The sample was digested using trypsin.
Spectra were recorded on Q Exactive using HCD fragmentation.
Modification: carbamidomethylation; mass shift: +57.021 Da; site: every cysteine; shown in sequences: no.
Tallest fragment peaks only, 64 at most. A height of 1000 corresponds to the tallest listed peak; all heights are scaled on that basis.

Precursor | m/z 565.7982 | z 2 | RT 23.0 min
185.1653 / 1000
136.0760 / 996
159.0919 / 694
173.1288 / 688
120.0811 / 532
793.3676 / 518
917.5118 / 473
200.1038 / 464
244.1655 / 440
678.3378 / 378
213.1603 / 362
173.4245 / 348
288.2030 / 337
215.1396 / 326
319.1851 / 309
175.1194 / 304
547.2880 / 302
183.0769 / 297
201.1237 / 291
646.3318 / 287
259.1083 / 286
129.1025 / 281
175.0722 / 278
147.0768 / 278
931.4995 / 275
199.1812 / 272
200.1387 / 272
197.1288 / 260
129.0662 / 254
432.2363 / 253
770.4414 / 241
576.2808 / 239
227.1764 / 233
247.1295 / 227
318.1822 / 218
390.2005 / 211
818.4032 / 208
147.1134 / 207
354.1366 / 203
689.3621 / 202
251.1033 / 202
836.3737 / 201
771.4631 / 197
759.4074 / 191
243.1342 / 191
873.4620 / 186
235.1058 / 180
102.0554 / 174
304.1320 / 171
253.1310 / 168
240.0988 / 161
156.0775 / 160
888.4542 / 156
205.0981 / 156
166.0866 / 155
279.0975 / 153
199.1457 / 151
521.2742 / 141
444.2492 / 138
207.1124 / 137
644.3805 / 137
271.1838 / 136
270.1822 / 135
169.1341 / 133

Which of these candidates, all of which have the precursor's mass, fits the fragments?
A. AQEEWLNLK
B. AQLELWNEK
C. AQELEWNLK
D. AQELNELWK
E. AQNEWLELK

AQLELWNEK, candidate B. Matching the b and y ions to the spectrum gives 4 for A, 7 for B, 4 for C, 4 for D and 3 for E.

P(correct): 99%
Explained peaks:
147.1134,y1
390.2005,y3
576.2808,y4
689.3621,y5
818.4032,y6
931.4995,y7
200.1038,b2
129.1025,y1-H2O
521.2742,y8-H2O 2+
183.0769,b2-NH3
102.0554,immonium E
159.0919,immonium W